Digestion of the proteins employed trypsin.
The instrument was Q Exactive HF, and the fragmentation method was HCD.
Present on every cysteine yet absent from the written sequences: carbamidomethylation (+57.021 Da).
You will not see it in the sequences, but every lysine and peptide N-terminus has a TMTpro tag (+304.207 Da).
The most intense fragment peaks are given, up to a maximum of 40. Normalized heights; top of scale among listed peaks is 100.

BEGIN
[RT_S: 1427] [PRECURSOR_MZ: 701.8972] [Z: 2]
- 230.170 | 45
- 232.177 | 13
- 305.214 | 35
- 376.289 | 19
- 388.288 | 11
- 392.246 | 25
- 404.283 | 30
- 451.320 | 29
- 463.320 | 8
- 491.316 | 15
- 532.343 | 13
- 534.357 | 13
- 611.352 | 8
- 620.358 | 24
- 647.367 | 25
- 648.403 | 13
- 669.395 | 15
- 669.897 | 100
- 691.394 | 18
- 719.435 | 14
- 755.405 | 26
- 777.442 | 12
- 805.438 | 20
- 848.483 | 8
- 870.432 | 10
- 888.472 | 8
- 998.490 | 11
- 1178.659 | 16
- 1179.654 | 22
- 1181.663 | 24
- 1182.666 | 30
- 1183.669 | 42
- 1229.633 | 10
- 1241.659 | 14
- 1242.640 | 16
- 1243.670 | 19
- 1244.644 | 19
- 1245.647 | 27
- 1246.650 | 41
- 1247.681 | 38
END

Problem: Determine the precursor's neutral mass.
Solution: 1401.780 Da, found by subtracting 1.00728 from the m/z and multiplying the difference by 2.

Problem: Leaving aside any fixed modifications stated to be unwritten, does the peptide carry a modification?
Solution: Affirmative: oxidation on M6.

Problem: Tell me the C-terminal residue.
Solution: The residue is lysine (K).

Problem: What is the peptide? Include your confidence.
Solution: SVEANM(ox)K
Match probability: 99%
Also possible: none found

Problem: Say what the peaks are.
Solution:
451.320,y1
392.246,b1
491.316,b2
620.358,b3
691.394,b4
805.438,b5
534.357,y2-CH4SO
648.403,y3-CH4SO
719.435,y4-CH4SO
848.483,y5-CH4SO
888.472,b6-CH4SO
463.320,a2
777.442,a5
669.897,p-CH4SO++
305.214,cleaved tag